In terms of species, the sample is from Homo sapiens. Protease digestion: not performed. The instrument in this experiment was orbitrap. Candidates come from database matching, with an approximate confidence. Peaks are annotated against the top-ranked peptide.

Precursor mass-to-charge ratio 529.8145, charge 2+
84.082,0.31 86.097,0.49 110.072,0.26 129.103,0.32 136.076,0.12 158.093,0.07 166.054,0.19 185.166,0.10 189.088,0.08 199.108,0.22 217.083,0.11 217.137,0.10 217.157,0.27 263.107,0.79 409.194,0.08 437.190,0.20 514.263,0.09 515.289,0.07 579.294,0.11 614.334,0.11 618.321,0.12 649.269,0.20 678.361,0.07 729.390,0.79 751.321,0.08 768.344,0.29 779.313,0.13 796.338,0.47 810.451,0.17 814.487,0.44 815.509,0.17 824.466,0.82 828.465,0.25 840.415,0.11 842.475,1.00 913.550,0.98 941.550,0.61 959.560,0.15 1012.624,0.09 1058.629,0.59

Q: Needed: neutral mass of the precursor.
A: (m/z − 1.00728) × 2 = 1057.614 Da.

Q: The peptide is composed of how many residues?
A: Its length is 9 residues.

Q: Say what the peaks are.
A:
| m/z | ion |
|---|---|
| 84.082 | imm. K-NH3 |
| 86.097 | imm. L/I |
| 217.157 | y2 |
| 514.263 | b4 |
| 729.390 | b6 |
| 824.466 | b7-H2O |
| 842.475 | b7 |
| 913.550 | a8 |
| 941.550 | b8 |
| 1058.629 | precursor |

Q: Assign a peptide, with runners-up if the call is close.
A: LERDSKIVV
Probability correct: 95%

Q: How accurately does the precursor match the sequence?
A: Error +1.2 ppm vs. calculated m/z 529.8139.